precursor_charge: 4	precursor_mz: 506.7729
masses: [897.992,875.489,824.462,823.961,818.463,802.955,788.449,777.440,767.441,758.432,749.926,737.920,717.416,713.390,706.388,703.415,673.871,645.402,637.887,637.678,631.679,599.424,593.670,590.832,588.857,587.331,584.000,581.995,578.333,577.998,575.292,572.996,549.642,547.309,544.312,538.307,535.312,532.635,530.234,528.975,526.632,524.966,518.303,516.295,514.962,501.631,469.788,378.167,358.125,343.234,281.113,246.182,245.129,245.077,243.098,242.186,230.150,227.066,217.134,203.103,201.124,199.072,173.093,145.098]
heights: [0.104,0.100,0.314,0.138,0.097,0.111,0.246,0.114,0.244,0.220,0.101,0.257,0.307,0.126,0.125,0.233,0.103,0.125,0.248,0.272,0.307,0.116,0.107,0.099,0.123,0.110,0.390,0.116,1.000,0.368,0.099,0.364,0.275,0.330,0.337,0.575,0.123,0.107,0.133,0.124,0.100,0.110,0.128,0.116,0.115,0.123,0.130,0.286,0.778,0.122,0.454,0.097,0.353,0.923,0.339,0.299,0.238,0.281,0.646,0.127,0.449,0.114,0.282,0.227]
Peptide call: (ac)-AEDIKTKIKNYKTAPFD - 0.99
Modifications: acetylation on the N-terminus
Calculated monoisotopic mass: 2023.0626 Da
Precursor error: -0.1 ppm
Share of listed intensity explained: 24%
Cleavages seen: 11 of 16
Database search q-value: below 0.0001
Species: Mus musculus
Order taken from the database: T6-K9, N10-Y11, F16-D17
What each peak is: [(243.098, "b2"), (281.113, "y2"), (343.234, "internal-IKT"), (358.125, "b3"), (378.167, "y3"), (535.312, "b9++"), (549.642, "b14+++"), (581.995, "b15+++"), (637.678, "y16+++"), (673.871, "b11++"), (713.390, "y12++"), (737.920, "b12++"), (777.440, "y13++"), (788.449, "b13++"), (823.961, "b14++")]

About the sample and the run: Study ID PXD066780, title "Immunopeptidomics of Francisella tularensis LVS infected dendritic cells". The study identifies MHC class II peptides from Francisella tularensis presented by mouse bone marrow-derived dendritic cells infected with the LVS strain or its dsbA deletion mutant, with lipopolysaccharide-stimulated uninfected cells as controls. It also compares the proteomes of in vitro cultured LVS and LVS dsbA mutant bacteria by label-free quantitation. Prep note: protease digestion skipped. The instrument in this experiment was Q Exactive.